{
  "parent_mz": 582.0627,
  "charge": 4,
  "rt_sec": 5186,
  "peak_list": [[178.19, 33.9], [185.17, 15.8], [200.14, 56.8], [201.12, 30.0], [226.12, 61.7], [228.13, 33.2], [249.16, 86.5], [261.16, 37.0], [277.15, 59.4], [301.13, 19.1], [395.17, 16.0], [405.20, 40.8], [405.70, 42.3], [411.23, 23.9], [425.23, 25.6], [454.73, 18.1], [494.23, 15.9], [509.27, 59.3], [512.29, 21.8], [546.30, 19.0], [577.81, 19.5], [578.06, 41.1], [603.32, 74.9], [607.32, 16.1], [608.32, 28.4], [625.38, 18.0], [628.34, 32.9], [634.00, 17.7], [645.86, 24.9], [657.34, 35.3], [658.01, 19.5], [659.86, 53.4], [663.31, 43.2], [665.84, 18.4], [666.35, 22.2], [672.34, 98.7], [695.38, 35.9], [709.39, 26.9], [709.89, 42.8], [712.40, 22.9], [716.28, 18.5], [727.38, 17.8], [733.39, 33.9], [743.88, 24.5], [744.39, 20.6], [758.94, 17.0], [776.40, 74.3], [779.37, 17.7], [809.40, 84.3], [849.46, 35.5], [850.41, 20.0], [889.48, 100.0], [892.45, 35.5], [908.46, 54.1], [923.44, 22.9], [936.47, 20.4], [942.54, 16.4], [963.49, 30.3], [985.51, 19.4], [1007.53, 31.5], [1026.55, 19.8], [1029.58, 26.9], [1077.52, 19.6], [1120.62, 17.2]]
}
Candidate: KNLVEQHIQDIVVHYTFNK (confident)
Modifications: none
Elemental formula: C106H165N29O30
Precursor mass error: -2.6 ppm
Share of listed intensity explained: 47%
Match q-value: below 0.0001
Organism: Homo sapiens
Neutral mass: 2324.222 Da
Order taken from the database: K1-L3, V4-Q6, I8-D10, T16-F17, N18-K19
Peaks accounted for: 226.12: b2-17, 261.16: y2, 395.17: internal EQH, 405.20: y6^2, 405.70: y6^2 isotope, 425.23: b7^2, 454.73: y7^2, 494.23: internal VEQH, 509.27: y4, 577.81: parent-17^4, 578.06: parent-17^4 isotope, 603.32: b10^2, 657.34: y16^3, 659.86: b11^2, 672.34: y5, 695.38: b6-17, 709.39: b12^2, 709.89: b12^2 isotope, 712.40: b6, 758.94: b13^2, 809.40: y6, 849.46: b7, 908.46: y7, 985.51: y16^2, 1007.53: y8, 1120.62: y9

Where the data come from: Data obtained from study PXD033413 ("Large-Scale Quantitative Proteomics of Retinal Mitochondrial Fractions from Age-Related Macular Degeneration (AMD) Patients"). Organism(s): Homo sapiens. Recorded for this sample: material: retinal pigment epithelium, organelle-enriched fraction; clinical group: early AMD (Minnesota Grading System stage 2). Proteolysis was carried out with trypsin. Instrument | Orbitrap Fusion Lumos.